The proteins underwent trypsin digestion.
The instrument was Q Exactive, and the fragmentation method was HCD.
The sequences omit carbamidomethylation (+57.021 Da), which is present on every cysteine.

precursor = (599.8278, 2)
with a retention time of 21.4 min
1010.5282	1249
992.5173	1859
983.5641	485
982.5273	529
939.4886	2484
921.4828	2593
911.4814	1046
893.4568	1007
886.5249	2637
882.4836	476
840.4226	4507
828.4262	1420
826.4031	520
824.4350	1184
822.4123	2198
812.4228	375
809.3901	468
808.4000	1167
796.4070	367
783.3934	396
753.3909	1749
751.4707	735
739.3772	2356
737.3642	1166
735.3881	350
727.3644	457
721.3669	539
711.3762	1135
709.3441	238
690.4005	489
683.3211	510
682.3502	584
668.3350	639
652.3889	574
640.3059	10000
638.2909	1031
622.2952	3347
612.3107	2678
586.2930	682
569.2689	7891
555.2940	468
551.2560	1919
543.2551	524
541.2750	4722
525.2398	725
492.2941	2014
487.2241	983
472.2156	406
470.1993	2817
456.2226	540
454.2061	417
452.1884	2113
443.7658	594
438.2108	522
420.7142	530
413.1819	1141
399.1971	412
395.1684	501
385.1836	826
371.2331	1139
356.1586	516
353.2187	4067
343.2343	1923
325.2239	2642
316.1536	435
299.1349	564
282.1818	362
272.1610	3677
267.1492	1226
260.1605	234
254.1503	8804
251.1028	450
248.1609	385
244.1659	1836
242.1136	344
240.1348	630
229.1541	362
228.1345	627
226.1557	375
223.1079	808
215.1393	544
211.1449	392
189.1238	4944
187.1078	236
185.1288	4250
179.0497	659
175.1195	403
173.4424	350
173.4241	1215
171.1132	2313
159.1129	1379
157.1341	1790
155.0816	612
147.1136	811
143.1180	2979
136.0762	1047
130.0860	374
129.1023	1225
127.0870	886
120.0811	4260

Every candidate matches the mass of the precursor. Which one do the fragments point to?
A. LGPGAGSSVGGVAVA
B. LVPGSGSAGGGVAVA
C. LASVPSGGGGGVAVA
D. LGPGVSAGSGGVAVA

Option: C; peptide: LASVPSGGGGGVAVA. How many b and y ions match? 7 for A, 6 for B, 10 for C and 7 for D.

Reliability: 0.99
Peak labels:
- 157.13: a2
- 171.11: y2-H2O
- 185.13: b2
- 189.12: y2
- 228.13: internal GVA
- 242.11: internal PSG
- 244.17: a3
- 254.15: b3-H2O
- 260.16: y3
- 272.16: b3
- 299.13: internal PSGG
- 343.23: a4
- 353.22: b4-H2O
- 356.16: internal PSGGG
- 371.23: b4
- 413.18: internal PSGGGG
- 783.39: b10
- 812.42: a11
- 822.41: b11-H2O
- 828.43: y11
- 840.42: b11
- 921.48: b12-H2O
- 939.49: b12
- 982.53: a13
- 992.52: b13-H2O
- 1010.53: b13